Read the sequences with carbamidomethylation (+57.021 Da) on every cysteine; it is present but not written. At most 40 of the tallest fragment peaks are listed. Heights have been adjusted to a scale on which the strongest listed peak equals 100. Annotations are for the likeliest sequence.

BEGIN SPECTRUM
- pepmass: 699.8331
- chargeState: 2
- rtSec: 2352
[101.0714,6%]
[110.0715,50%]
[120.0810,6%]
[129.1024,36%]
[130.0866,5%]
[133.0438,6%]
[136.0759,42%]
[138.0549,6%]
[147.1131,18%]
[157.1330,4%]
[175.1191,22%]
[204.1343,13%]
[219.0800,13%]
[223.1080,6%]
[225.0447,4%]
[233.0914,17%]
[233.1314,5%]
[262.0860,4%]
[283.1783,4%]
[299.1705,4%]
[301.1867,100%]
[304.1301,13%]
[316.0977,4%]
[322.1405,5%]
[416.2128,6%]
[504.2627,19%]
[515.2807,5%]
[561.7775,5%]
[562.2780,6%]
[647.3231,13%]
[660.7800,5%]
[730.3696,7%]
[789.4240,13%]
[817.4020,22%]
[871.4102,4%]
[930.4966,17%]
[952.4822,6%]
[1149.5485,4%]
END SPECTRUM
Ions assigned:
  147.1131 y1
  204.1343 y2
  301.1867 y3
  416.2128 y4
  515.2807 y5
  730.3696 y7
  817.4020 y8
  930.4966 y9
  322.1405 b3
  129.1024 y1-H2O
  130.0866 y1-NH3
  283.1783 y3-H2O
  233.0914 b2-H2O
  304.1301 b3-H2O
  223.1080 a2
  219.0800 internal AM(ox)
  101.0714 imm(Q)
  136.0759 imm(Y)
Call: YSAM(ox)LSSQVDPGK (confidence 99%)
Modifications: oxidation on M4
Formula: C59H95N15O22S
Explained intensity: 63%
From protein: Vitellogenin domain-containing protein (DPMN_085284, A0A9D3YGL5)
Residues: 1508-1520
Protein's organism: Dreissena polymorpha
Observed mass: 1397.652 Da

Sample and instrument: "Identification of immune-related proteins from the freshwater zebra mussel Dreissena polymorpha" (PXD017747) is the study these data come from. Sample origin: Dreissena polymorpha. The protease used was trypsin. Instrument for these spectra: Q Exactive HF.